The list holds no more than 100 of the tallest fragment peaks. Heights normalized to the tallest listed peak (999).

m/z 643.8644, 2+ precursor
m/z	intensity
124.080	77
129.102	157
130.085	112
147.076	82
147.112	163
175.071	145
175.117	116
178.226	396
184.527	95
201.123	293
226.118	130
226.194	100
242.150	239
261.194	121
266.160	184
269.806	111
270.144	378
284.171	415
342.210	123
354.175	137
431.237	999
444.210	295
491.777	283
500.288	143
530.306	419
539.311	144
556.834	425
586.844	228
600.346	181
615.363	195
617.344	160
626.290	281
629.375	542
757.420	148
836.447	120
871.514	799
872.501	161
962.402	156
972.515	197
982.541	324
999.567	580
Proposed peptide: SSIQK[GG]VVFHK (confidence 99%)
Modified residues: a diglycine remnant of ubiquitin on K5
Formula: C58H95N17O16
Theoretical neutral mass: 1285.7143 Da
Mass error: -0.0 ppm
Share of listed intensity explained: 69%
Bond coverage: 9 of 9
Fragment annotation: {"y1-H2O": 129.102, "y1-NH3": 130.085, "a2": 147.076, "y1": 147.112, "b2": 175.071, "SI internal": 201.123, "IQ internal": 242.150, "y2-H2O": 266.160, "b3-H2O": 270.144, "y2": 284.171, "K[GG]V internal": 342.210, "y3": 431.237, "y7-NH3²⁺": 491.777, "y7²⁺": 500.288, "y4": 530.306, "y8²⁺": 556.834, "y9²⁺": 600.346, "y5": 629.375, "b6": 757.420, "y6": 871.514, "y7-NH3": 982.541, "y7": 999.567}

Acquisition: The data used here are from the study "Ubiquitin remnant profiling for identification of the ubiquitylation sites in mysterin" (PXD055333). The sample was sourced from Homo sapiens. Sample details: strain: HEK293T; material: cells; genotype: mysterin wild type overexpression; extract: K-ε-GG ubiquitin remnant peptide enrichment. Proteolysis: trypsin. Instrument and fragmentation method: Orbitrap Fusion Lumos, HCD.